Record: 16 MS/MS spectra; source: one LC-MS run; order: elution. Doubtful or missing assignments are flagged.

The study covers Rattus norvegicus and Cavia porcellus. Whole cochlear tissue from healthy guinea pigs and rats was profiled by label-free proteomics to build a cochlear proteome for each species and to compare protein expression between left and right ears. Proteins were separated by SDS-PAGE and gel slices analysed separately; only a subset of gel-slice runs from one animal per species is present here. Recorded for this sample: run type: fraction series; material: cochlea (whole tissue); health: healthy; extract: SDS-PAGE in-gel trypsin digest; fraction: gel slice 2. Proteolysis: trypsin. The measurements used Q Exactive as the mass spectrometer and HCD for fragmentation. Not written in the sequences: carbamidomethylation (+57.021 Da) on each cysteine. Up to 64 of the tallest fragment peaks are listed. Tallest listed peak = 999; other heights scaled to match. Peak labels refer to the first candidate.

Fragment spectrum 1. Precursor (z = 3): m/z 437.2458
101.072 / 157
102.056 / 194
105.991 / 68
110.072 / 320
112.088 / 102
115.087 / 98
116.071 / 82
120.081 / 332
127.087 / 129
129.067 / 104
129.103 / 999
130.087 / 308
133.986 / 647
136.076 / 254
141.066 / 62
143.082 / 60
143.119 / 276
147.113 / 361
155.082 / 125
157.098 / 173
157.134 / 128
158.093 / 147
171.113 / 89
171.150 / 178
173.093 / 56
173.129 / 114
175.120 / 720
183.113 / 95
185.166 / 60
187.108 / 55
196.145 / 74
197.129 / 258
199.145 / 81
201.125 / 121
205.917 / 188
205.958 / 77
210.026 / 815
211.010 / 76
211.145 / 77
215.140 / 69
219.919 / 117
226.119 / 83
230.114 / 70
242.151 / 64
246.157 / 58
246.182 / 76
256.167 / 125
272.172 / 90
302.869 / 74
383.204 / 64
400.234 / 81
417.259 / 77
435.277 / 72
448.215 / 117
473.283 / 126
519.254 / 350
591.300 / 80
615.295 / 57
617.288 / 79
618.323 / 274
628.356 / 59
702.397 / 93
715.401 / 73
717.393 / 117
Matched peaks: no ion series assigned
Leading candidate: unidentified

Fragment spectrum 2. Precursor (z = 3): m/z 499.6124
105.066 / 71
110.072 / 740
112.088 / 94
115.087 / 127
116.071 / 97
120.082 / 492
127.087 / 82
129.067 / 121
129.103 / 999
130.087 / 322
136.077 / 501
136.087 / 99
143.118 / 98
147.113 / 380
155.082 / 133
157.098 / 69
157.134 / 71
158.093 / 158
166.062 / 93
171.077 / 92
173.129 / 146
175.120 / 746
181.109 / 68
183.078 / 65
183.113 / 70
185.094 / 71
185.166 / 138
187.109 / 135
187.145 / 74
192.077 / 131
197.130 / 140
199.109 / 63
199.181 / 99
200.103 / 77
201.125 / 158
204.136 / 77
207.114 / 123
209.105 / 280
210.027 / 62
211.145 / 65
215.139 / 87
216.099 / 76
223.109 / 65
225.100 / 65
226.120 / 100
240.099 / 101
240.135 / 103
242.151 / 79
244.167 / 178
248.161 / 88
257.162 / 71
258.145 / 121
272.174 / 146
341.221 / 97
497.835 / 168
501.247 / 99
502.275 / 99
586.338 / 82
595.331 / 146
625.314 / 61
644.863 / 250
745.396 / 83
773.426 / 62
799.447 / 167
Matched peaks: 175.120 [y1]; 502.275 [y4]; 799.447 [y7]; 595.331 [y10++]; 644.863 [y11++]; 209.105 [b2]; 158.093 [y1-NH3]; 181.109 [a2]; 110.072 [immonium H]; 112.088 [immonium R-NH3]; 120.082 [immonium F]
Leading candidate: AHVSFRPTVAQQR
Confidence: 0.80
Other contenders: anything else, 0.20

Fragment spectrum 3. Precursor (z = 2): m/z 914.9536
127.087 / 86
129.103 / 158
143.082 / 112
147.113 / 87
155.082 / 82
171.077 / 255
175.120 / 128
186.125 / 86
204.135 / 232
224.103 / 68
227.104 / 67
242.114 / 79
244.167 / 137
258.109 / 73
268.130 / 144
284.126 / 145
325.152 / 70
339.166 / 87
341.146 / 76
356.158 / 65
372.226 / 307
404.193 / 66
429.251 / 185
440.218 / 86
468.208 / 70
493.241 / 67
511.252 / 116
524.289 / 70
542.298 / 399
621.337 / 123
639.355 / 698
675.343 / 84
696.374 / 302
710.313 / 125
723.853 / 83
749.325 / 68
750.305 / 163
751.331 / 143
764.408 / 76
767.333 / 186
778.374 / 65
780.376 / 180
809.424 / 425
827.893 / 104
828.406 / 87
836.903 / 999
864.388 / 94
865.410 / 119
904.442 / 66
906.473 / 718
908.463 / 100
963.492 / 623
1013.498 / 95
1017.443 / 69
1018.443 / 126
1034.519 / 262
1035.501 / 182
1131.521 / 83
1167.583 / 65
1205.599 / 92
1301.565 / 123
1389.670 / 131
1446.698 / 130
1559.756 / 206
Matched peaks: no ion series assigned
Leading candidate: unknown

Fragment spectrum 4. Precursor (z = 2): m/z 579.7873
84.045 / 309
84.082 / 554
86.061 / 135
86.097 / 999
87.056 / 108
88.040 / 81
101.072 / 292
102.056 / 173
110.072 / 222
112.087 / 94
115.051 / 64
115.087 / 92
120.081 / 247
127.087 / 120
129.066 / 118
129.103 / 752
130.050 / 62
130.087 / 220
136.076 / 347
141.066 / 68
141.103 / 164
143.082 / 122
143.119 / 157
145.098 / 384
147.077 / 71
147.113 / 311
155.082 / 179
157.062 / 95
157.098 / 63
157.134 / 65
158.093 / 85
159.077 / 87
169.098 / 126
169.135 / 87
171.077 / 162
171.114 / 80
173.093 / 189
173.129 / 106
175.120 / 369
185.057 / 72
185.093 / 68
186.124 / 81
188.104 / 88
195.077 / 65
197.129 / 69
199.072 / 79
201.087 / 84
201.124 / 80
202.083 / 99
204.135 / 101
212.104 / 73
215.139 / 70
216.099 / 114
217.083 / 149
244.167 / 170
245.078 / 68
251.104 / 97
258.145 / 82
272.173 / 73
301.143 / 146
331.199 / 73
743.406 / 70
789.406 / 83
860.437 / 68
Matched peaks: 147.113 [y1]; 244.167 [y2]; 331.199 [y3]; 789.406 [y7]; 860.437 [y8]; 202.083 [b2]; 129.103 [y1-H2O]; 130.087 [y1-NH3]; 185.057 [b2-NH3]; 84.045 [immonium E-H2O]; 84.082 [immonium K-NH3]; 86.097 [immonium L/I]; 87.056 [immonium N]; 102.056 [immonium E]
Leading candidate: SNPASELESPK
Confidence: 0.80
Other contenders: anything else, 0.20

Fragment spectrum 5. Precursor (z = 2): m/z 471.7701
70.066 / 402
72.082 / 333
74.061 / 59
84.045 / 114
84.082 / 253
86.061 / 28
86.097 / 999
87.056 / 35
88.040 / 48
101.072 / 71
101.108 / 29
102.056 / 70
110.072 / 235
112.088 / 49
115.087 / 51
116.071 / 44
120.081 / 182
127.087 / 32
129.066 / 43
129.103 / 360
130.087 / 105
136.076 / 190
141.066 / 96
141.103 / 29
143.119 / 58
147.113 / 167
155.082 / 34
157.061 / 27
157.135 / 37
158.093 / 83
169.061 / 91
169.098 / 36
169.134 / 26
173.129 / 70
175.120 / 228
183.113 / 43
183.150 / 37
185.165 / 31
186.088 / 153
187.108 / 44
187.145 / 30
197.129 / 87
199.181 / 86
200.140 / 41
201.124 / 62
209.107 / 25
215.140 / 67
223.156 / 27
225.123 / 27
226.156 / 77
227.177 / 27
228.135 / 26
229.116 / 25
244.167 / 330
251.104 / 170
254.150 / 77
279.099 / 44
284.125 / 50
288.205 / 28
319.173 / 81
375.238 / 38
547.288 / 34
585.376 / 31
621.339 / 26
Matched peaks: no ion series assigned
Leading candidate: not identified

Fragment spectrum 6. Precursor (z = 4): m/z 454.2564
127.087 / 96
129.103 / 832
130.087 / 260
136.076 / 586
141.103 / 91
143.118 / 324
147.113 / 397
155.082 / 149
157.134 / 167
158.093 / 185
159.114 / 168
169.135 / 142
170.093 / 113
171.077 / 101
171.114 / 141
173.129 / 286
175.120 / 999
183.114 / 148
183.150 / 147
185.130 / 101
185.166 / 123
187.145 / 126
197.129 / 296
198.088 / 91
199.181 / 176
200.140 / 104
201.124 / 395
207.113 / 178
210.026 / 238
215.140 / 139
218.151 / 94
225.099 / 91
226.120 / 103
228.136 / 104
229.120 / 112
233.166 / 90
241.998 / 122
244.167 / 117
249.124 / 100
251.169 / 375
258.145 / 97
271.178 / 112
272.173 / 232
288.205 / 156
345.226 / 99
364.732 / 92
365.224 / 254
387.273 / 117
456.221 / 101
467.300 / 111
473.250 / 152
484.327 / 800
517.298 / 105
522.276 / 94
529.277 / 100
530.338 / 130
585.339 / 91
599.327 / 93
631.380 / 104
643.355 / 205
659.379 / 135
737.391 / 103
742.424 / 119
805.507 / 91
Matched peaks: 175.120 [y1]; 288.205 [y2]; 387.273 [y3]; 484.327 [y4]; 805.507 [y7]; 158.093 [y1-NH3]; 271.178 [y2-NH3]; 467.300 [y4-NH3]; 207.113 [a2]
Leading candidate: FSVSHSHQVAHIPVIR
Confidence: 0.90
Molecular formula: C82H128N26O21

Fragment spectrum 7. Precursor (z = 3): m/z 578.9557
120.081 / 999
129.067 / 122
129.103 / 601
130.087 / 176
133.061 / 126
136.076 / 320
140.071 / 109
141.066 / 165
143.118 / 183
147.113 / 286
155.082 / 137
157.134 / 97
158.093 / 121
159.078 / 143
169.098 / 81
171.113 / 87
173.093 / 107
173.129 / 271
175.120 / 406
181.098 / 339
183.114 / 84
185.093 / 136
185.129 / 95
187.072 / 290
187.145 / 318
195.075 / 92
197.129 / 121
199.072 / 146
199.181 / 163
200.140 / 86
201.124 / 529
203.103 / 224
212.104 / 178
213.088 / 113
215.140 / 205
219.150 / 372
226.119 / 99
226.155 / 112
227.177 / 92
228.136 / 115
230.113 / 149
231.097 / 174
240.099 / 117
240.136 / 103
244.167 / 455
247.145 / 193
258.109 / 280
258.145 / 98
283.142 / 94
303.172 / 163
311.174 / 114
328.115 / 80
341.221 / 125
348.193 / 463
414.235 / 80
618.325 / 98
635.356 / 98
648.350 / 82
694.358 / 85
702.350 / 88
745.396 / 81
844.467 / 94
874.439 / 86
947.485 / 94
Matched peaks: no ion series assigned
Leading candidate: no peptide assigned

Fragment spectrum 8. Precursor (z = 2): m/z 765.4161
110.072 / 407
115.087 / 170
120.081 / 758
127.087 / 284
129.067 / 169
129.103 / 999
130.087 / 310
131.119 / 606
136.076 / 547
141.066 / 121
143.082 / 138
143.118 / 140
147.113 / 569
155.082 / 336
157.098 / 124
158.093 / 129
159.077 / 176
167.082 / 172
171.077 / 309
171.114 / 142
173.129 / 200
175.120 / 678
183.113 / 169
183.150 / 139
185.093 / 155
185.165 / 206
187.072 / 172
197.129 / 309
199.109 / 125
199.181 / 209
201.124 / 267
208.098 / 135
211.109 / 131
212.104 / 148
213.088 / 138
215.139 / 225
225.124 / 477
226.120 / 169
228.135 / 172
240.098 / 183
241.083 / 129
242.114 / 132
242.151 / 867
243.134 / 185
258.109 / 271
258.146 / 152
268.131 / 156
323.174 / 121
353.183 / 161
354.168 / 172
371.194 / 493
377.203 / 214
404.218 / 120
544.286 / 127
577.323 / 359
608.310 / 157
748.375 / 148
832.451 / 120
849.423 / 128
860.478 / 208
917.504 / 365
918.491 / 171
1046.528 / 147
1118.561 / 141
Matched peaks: 147.113 [y1]; 377.203 [y3]; 577.323 [y5]; 860.478 [y8]; 917.504 [y9]; 1046.528 [y10]; 242.151 [b2]; 371.194 [b3]; 129.103 [y1-H2O]; 130.087 [y1-NH3]; 258.146 [y2-H2O]; 225.124 [b2-NH3]; 353.183 [b3-H2O]; 354.168 [b3-NH3]; 242.114 [internal GPS]
Leading candidate: LQELEGPSVSITEK
Confidence: 0.99
Molecular formula: C66H112N16O25

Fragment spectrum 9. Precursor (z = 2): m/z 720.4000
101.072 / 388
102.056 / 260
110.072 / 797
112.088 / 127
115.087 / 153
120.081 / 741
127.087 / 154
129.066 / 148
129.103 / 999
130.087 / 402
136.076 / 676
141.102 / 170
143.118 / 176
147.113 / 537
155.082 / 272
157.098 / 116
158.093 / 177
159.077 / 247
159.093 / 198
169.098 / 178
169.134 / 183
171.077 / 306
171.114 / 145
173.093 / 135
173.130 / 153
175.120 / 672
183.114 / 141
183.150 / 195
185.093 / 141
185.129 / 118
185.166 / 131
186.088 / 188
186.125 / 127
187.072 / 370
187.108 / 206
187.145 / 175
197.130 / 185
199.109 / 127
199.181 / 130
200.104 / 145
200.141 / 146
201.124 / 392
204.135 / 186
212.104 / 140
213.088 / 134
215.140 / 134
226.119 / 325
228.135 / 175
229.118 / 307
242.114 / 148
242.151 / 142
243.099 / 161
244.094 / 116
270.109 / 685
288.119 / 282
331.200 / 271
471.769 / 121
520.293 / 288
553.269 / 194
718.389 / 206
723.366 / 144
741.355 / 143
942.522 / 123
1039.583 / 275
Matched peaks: 147.113 [y1]; 204.135 [y2]; 942.522 [y9]; 471.769 [y9++]; 1039.583 [y10]; 520.293 [y10++]; 187.072 [b2]; 288.119 [b3]; 723.366 [b7]; 129.103 [y1-H2O]; 130.087 [y1-NH3]; 186.125 [y2-H2O]; 187.108 [y2-NH3]; 270.109 [b3-H2O]; 159.077 [a2]; 242.151 [internal ALG]; 101.072 [immonium Q]; 102.056 [immonium E]
Leading candidate: DATLPPQTEVALGK
Confidence: 0.85
Other contenders: anything else, 0.15
Molecular formula: C63H106N16O22

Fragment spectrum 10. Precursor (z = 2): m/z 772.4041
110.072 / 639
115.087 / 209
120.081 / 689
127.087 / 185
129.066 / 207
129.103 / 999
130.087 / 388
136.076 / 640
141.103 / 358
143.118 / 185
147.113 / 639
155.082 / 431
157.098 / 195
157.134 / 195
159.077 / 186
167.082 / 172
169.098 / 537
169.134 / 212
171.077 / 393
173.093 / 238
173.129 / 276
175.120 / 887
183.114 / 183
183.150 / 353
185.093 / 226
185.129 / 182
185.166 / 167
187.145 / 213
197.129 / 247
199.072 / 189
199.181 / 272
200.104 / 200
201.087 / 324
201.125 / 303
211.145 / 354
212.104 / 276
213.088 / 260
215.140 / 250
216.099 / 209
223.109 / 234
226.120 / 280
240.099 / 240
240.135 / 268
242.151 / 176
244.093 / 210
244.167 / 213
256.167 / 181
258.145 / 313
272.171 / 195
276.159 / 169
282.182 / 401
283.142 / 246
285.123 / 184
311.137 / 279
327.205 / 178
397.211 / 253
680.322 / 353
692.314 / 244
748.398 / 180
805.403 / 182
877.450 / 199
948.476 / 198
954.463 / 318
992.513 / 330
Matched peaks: 147.113 [y1]; 276.159 [y2]; 692.314 [y6]; 805.403 [y7]; 211.145 [b2]; 282.182 [b3]; 129.103 [y1-H2O]; 130.087 [y1-NH3]; 258.145 [y2-H2O]; 183.150 [a2]
Leading candidate: IPAIDQTITEADEK
Confidence: 0.90
Molecular formula: C66H110N16O26

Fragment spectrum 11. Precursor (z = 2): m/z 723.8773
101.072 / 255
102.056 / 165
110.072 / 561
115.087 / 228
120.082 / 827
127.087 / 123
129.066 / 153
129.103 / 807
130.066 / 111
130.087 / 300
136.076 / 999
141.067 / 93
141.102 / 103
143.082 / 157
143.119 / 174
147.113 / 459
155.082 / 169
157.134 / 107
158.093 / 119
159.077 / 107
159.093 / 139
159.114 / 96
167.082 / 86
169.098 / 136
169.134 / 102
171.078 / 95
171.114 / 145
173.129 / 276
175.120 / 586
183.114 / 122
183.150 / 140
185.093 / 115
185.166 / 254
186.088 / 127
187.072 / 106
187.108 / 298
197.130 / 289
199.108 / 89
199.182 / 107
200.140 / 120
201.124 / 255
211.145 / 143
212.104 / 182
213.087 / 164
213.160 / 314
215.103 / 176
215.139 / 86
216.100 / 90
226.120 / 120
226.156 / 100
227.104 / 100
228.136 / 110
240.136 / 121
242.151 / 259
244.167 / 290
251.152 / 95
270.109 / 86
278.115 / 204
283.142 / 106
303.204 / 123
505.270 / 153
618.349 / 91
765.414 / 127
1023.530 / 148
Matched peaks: 147.113 [y1]; 303.204 [y3]; 618.349 [y6]; 765.414 [y7]; 143.082 [b2]; 242.151 [b3]; 129.103 [y1-H2O]; 130.087 [y1-NH3]; 115.087 [a2]; 120.082 [immonium F]; 136.076 [immonium Y]
Leading candidate: AAVYNYFISDGVK
Confidence: 0.99
Molecular formula: C68H99N15O20

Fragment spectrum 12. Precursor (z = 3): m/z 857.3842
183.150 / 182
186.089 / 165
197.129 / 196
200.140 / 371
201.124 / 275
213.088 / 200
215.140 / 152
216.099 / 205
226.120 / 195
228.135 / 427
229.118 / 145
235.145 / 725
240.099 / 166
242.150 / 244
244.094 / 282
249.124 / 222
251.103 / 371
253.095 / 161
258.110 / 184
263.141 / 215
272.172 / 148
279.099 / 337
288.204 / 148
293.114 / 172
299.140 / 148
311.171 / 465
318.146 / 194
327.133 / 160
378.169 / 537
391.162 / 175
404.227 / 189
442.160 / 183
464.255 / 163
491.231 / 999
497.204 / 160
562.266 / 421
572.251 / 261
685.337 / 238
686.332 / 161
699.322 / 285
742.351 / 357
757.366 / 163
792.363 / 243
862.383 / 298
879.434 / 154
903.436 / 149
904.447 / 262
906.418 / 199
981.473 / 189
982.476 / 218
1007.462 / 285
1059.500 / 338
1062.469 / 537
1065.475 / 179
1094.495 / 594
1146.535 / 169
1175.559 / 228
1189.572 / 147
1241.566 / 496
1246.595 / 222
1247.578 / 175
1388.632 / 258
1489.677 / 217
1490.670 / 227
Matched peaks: 491.231 [y4]; 562.266 [y5]; 699.322 [y6]; 862.383 [y7]; 1062.469 [y9]; 1175.559 [y10]; 1246.595 [y11]; 263.141 [b2]; 378.169 [b3]; 1490.670 [b12-H2O]; 235.145 [a2]; 391.162 [internal NEF]; 442.160 [internal YDY]
Leading candidate: VYDYYETNEFAIAEYHAPCSK
Confidence: 0.90
Molecular formula: C117H160N26O38S

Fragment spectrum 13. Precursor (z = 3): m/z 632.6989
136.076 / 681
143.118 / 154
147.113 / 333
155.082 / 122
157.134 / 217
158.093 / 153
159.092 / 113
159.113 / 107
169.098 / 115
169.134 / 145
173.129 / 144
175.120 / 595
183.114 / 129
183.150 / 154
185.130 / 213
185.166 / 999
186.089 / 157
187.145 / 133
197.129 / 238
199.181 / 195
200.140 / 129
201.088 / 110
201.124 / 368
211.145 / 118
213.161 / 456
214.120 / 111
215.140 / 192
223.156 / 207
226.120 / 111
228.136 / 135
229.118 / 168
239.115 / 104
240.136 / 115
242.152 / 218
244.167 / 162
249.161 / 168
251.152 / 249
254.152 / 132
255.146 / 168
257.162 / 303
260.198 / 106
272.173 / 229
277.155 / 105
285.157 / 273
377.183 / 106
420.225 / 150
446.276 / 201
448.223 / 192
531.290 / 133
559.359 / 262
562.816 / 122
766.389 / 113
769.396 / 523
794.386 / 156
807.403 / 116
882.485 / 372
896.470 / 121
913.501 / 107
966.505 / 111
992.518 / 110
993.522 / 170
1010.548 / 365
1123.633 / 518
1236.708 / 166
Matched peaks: 175.120 [y1]; 272.173 [y2]; 531.290 [y5]; 769.396 [y7]; 882.485 [y8]; 1010.548 [y9]; 1123.633 [y10]; 1236.708 [y11]; 213.161 [b2]; 158.093 [y1-NH3]; 255.146 [y2-NH3]; 992.518 [y9-H2O]; 993.522 [y9-NH3]; 185.166 [a2]; 169.098 [internal AP]; 186.089 [internal AGG]; 214.120 [internal GGV]; 223.156 [internal LH-CO]; 228.136 [internal VAG]; 239.115 [internal HT]; 242.152 [internal LQ]; 249.161 [internal YI-CO]; 251.152 [internal LH]; 277.155 [internal YI]; 285.157 [internal VAGG]; 377.183 [internal GGVY]; 136.076 [immonium Y]
Leading candidate: IVAGGVYILQLHTTSAPR
Confidence: 0.99
Molecular formula: C86H142N24O24

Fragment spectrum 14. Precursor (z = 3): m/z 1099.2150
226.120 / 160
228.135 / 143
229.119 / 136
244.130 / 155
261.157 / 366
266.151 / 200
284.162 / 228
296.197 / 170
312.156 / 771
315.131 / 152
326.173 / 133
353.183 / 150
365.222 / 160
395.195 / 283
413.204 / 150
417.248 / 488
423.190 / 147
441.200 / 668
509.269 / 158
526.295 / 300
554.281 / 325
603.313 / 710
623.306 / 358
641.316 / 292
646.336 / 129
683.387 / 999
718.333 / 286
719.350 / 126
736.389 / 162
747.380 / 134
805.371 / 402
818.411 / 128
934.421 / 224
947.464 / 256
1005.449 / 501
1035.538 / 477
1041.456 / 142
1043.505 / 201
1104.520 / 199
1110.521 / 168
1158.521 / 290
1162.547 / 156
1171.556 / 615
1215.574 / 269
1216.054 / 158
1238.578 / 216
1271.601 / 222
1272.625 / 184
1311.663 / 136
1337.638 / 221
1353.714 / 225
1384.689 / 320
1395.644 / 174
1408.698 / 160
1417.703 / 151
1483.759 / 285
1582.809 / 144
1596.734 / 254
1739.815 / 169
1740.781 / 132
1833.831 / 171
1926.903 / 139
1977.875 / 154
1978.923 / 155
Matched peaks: no ion series assigned
Leading candidate: no reliable match

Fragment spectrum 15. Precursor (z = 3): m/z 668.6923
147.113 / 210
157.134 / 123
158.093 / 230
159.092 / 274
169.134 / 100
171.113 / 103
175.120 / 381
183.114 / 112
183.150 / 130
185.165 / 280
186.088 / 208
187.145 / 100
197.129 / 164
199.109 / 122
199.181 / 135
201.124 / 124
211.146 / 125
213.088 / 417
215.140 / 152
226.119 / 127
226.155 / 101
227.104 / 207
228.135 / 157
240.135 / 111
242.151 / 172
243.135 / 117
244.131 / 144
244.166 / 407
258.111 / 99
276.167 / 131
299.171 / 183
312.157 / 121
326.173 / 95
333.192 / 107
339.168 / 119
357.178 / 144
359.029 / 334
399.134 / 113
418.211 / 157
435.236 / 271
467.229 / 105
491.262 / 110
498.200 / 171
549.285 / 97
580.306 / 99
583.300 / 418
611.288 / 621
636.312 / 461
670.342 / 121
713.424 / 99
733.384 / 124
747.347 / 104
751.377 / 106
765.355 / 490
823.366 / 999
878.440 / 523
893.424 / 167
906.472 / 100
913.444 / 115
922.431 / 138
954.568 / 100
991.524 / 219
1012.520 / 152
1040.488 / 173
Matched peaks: no ion series assigned
Leading candidate: no confident match

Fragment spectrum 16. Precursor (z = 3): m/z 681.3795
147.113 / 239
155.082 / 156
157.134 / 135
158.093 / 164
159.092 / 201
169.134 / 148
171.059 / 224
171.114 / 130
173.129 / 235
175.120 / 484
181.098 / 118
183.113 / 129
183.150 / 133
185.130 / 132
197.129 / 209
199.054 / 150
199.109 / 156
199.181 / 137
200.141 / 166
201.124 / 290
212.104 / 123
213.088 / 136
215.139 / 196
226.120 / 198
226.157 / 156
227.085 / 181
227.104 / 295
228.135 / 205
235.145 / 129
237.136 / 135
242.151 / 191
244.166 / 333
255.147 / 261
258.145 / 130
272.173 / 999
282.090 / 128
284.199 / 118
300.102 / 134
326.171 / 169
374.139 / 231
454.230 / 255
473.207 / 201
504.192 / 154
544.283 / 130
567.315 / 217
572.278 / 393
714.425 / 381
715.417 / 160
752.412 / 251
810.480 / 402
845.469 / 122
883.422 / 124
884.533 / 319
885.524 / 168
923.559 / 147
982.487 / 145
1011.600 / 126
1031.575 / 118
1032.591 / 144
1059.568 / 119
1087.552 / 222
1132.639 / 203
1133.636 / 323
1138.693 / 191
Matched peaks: no ion series assigned
Leading candidate: unknown